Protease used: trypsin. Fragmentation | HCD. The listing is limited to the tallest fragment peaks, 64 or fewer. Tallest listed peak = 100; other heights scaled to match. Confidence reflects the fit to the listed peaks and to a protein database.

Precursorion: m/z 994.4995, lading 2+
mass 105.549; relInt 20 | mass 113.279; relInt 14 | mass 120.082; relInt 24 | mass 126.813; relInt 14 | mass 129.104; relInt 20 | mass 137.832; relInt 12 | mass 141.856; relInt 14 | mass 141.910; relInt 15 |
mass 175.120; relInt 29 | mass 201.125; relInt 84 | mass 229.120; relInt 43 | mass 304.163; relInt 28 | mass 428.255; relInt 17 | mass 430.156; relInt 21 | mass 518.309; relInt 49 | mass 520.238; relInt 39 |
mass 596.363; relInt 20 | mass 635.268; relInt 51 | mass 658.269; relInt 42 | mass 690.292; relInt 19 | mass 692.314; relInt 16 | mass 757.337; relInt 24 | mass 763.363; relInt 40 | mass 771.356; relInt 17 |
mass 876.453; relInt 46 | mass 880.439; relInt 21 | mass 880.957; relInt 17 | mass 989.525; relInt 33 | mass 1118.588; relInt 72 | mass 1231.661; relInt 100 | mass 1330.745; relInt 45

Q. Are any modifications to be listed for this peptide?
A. None to report.

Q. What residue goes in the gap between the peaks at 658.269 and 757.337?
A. A difference of 99.068 is observed; it matches valine (V), residue mass 99.068.

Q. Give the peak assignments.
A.
ion	m/z
y10	1231.661
a2	201.125
y9	1118.588
y5	635.268
y7	876.453
y11	1330.745
b2	229.120
b6	658.269
y6	763.363
y4	520.238
y8	989.525
y1	175.120
y2	304.163
b7	757.337
y15++	880.439
internal ADNE	430.156

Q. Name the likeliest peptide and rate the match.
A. DIADNEVIELLKDSEER (99%)

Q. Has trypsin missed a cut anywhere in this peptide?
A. No cut occurred after K12, so the count is 1.

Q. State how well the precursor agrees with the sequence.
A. That is an error of +5.0 ppm, since the calculated m/z is 994.4946.